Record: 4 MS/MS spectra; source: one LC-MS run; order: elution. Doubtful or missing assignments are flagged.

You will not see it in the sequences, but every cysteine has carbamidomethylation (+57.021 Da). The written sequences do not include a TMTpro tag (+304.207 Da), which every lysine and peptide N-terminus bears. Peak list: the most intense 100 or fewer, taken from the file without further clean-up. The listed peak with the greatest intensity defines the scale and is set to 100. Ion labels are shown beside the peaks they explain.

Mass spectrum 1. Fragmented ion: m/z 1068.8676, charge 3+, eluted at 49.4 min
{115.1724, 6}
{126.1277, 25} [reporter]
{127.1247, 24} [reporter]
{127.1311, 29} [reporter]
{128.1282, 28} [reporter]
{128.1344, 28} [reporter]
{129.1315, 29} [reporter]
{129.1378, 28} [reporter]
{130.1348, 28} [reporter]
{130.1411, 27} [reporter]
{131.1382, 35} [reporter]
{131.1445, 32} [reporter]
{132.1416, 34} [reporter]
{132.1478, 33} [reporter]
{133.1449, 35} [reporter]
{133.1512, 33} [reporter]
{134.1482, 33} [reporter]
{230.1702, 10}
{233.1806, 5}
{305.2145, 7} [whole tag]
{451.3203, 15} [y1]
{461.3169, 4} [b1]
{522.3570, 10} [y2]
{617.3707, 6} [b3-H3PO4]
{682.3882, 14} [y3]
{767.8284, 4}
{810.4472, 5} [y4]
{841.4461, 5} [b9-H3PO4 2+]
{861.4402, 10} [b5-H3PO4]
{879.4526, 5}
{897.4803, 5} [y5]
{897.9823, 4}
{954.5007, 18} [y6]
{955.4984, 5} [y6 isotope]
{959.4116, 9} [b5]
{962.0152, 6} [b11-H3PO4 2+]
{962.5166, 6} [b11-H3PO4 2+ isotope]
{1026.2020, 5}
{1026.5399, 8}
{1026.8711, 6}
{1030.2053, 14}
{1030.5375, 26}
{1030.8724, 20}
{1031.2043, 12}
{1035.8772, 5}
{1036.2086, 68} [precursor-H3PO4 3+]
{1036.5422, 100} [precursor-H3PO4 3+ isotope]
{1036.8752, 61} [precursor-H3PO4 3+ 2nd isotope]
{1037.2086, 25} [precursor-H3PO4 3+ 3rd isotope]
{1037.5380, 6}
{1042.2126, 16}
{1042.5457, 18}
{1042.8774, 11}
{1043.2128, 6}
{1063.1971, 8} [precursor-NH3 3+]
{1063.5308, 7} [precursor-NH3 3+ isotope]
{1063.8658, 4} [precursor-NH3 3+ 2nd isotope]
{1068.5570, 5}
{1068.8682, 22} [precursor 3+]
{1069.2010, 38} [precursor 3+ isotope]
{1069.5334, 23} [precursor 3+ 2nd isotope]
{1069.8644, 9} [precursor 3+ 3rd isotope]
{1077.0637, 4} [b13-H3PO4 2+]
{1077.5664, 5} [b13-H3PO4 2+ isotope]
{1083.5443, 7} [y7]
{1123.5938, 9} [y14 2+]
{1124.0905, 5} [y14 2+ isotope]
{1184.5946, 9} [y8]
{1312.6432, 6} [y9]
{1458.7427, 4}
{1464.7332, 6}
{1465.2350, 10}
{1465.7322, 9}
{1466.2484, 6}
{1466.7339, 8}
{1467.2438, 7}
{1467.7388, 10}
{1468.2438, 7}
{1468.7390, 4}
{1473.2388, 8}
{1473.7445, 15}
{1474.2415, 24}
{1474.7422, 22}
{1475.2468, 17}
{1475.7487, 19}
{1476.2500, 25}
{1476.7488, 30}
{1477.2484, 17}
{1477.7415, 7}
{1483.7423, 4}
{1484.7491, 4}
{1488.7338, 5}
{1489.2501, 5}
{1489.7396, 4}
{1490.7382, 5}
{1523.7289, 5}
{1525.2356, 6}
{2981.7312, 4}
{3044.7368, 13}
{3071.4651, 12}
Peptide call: RSS(ph)EDKQEMLQTEGSQCAK (possible, 55%); or RS(ph)SEDKQEMLQTEGSQCAK (possible, 45%)

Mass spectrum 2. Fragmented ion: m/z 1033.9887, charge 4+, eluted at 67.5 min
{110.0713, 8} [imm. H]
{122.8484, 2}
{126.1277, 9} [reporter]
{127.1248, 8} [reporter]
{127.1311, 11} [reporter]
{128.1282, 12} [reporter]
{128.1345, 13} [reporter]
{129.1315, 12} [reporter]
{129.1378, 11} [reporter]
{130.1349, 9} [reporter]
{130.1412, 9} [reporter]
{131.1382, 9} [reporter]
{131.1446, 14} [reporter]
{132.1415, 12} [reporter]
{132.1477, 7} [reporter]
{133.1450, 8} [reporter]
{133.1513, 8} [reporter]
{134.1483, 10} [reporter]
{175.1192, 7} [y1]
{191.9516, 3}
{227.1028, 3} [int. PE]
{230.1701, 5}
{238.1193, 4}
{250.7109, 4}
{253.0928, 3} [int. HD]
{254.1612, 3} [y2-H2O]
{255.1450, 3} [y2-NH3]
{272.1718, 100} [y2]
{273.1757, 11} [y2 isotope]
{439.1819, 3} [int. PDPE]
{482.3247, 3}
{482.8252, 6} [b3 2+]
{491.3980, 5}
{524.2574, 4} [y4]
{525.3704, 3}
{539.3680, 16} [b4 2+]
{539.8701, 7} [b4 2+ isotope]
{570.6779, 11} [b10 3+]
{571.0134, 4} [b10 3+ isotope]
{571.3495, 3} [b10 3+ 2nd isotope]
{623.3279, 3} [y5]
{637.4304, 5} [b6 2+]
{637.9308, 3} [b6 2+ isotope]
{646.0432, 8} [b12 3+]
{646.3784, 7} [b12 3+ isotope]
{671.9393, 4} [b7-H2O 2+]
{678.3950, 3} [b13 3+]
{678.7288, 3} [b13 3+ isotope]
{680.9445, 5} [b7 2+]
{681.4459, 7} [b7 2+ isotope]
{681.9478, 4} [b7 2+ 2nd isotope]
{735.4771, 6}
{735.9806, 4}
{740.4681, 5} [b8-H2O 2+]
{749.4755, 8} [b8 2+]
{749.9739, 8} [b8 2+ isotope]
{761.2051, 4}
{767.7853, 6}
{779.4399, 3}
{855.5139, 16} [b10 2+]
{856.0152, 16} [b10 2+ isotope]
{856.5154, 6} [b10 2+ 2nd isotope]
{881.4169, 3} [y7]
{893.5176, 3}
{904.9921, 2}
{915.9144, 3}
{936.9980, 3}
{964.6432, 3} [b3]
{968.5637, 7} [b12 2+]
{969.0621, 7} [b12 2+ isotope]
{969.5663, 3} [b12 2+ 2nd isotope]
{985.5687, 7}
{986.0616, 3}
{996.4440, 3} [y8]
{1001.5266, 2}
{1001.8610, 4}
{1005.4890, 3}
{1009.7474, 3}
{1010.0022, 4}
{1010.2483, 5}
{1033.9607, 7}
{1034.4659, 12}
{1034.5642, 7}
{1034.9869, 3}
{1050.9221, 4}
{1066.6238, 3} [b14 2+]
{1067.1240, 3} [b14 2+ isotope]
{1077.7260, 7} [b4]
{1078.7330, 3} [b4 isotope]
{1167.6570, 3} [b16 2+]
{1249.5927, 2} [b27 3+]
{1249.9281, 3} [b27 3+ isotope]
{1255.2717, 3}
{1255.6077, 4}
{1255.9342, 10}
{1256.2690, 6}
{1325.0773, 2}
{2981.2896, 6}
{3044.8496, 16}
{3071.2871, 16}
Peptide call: KVQIPVSHPDPEPVSDNEDDS(ph)YDEEVHDPR (likely, 75%); or KVQIPVSHPDPEPVSDNEDDSY(ph)DEEVHDPR (unlikely, 15%); or KVQIPVSHPDPEPVS(ph)DNEDDSYDEEVHDPR (unlikely, 5%)

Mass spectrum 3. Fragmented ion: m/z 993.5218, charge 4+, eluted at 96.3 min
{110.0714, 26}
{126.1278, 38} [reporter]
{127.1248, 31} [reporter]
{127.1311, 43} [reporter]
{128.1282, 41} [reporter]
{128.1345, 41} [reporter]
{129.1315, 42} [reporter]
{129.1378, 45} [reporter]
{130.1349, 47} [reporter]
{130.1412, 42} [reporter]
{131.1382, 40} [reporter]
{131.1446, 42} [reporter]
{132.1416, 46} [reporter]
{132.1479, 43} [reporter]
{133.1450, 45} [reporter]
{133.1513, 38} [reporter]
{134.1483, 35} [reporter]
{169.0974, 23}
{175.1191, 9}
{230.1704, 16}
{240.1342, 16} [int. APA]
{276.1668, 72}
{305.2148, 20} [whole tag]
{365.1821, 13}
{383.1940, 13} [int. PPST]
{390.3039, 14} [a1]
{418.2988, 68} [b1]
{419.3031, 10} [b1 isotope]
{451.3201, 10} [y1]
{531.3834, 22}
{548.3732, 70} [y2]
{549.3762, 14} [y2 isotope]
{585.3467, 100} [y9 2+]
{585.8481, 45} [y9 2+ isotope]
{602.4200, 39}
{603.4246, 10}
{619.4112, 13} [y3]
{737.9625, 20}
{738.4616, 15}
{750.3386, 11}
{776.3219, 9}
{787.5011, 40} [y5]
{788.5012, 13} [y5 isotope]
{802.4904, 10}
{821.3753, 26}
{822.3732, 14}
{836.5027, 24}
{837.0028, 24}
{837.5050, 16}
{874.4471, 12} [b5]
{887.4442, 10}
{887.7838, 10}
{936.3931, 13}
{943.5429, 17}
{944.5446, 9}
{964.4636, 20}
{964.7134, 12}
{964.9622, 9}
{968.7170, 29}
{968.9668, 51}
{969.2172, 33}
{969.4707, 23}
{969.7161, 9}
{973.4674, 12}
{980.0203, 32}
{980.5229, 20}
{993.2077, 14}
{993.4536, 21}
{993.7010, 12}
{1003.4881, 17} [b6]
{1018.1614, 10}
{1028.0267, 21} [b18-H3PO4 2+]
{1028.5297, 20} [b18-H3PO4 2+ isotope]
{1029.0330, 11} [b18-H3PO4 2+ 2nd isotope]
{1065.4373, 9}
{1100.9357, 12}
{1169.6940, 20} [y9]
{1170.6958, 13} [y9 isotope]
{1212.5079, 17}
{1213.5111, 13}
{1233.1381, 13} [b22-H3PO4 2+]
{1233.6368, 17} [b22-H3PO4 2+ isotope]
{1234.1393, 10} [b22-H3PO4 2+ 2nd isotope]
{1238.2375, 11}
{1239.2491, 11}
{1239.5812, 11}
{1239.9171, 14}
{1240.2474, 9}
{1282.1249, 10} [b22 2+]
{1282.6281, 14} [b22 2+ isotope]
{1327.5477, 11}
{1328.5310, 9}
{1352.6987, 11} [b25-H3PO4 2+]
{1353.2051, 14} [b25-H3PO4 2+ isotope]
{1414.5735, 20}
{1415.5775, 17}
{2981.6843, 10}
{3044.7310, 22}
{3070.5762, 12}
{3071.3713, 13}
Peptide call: LPEDDEPPARPPAPAGAS(ph)PLAEPAAPPSTPAAPK (probable, 90%)

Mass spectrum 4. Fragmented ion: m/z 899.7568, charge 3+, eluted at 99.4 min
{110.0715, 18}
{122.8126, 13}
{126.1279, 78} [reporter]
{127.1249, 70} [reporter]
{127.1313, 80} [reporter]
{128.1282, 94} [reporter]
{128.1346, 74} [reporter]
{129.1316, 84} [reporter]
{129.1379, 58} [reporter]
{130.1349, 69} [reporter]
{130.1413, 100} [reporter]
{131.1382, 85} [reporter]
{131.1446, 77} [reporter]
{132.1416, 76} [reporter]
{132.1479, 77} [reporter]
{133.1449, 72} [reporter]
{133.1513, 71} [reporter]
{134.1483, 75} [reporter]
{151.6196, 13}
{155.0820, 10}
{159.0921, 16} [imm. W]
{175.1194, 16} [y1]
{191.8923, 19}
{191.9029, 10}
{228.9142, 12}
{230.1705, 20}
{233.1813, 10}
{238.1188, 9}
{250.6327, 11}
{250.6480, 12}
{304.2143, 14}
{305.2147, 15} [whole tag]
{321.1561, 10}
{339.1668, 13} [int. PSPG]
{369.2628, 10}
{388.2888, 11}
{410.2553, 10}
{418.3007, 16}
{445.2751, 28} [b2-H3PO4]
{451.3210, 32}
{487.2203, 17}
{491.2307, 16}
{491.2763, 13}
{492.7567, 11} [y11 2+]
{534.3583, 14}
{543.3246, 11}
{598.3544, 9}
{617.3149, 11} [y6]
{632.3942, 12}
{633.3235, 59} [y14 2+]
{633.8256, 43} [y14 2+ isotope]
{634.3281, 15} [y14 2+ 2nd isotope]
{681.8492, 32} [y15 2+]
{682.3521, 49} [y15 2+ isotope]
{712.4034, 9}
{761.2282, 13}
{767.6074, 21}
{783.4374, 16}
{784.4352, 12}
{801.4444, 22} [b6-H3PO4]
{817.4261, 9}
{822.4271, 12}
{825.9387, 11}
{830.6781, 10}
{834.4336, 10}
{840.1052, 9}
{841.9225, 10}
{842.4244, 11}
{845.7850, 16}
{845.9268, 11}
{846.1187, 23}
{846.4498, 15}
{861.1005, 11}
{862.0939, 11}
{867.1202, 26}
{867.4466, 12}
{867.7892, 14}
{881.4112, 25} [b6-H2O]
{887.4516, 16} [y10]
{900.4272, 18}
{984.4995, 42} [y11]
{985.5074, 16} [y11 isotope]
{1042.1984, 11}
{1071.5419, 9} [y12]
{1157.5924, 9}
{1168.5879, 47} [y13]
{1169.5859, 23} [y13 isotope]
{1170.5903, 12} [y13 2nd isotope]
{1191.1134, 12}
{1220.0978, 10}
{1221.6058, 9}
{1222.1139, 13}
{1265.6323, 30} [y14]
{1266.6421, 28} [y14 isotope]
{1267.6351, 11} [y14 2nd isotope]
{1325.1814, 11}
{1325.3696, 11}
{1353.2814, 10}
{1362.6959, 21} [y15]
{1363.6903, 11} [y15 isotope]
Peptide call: AS(ph)PTGTPGTT(ph)PPPSPGGGVGGAAWR (possible, 40%); or AS(ph)PTGT(ph)PGTTPPPSPGGGVGGAAWR (unlikely, 20%); or AS(ph)PTGTPGT(ph)TPPPSPGGGVGGAAWR (unlikely, 20%)

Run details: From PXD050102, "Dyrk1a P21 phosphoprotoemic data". The specimen is from Mus musculus. Sample details: material: whole brain; time: postnatal day 21; extract: phosphopeptide immunoaffinity enrichment. Protein digestion was performed with trypsin. How were the spectra acquired? On Orbitrap Fusion, using HCD.